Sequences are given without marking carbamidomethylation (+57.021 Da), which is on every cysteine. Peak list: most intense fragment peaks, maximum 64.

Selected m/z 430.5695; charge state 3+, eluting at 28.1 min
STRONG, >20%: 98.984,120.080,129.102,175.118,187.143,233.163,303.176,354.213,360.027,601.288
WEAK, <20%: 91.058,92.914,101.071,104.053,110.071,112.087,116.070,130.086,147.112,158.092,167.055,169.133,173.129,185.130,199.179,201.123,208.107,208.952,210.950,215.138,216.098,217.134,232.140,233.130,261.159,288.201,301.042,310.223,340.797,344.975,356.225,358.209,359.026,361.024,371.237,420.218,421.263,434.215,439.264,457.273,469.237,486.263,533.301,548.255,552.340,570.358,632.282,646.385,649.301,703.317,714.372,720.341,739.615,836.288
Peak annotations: y1 +R = 175.118, y2 +G = 232.140, y3 +A = 303.176, y4 +M = 434.215, y5 +N = 548.255, y6 +T = 649.301, y7 +A = 720.341, b4 = 356.225, b5 +T = 457.273, b6 +I = 570.358, y1-NH3 = 158.092, y6-NH3 = 632.282, y7-NH3 = 703.317, b3-H2O 2+ = 120.080, b5-H2O = 439.264, b6-H2O = 552.340, imm(M) = 104.053, imm(R-NH3) = 112.087
Assignment: KGAVTIATNMAGR
Estimated confidence: 0.99
Alternatives: none
Calculated mass: 1288.6922 Da
Precursor error: -4.2 ppm
Intensity explained: 32%
Bond coverage: 9 of 12
Protein: Protein translocase subunit SecA (secA, A0A0K2G7Q5)
Precursor neutral mass: 1288.687 Da

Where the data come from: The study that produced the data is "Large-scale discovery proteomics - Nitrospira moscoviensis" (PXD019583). Species sampled: Nitrospira moscoviensis. Conditions of this sample: run type: fraction series; strain: M-1; genome: NZ_CP011801.1; material: cells; medium: NOB mineral salts medium with nitrite; setting: membrane bioreactor, steady state; extract: soluble protein fraction, high pH reversed-phase fractionated; fraction: high pH fraction 4. Peptides were generated by digestion with trypsin. What were the spectra measured on? Q Exactive.